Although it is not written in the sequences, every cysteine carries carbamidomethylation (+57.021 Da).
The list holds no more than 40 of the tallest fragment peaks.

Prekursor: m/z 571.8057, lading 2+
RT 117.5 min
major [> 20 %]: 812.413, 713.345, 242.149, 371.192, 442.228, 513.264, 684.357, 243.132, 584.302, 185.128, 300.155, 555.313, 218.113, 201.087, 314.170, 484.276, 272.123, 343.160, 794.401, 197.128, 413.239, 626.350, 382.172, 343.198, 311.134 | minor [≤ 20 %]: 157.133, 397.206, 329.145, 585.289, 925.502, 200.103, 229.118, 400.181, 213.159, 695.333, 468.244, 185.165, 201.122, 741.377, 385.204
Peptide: GALEAAAEVLAAG
Estimated confidence: 99%
Mods: none
Molecular formula: C49H83N13O18
Precursor mass error: -0.9 ppm
Explained intensity: 75%
Backbone bonds with an ion: 8 of 12
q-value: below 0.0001
Precursor neutral mass: 1141.597 Da
Stretches of unproven order: G1-L3, A11-G13
Interpreted peaks:
157.13: AL-CO internal
185.13: AL internal
185.17: VL-CO internal
200.10: y3-H2O
201.09: EA internal
201.12: EV-CO internal
213.16: VL internal
218.11: y3
229.12: EV internal
242.15: b3
243.13: LE internal
272.12: EAA internal
300.16: AEV internal
314.17: ALE internal
343.16: EAAA internal
343.20: a4
371.19: b4
385.20: ALEA internal
413.24: AEVL internal
442.23: b5
513.26: b6
584.30: b7
695.33: b8-H2O
713.35: b8
794.40: b9-H2O
812.41: b9
925.50: b10

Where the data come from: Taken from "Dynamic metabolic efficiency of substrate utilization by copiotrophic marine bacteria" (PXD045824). Organisms in this study: Alteromonas macleodii and Ruegeria pomeroyi DSS-3. The sample: strain: DSS-3; material: cells; medium: acetate. The protein sample was treated with trypsin for digestion. The data come from Orbitrap Fusion.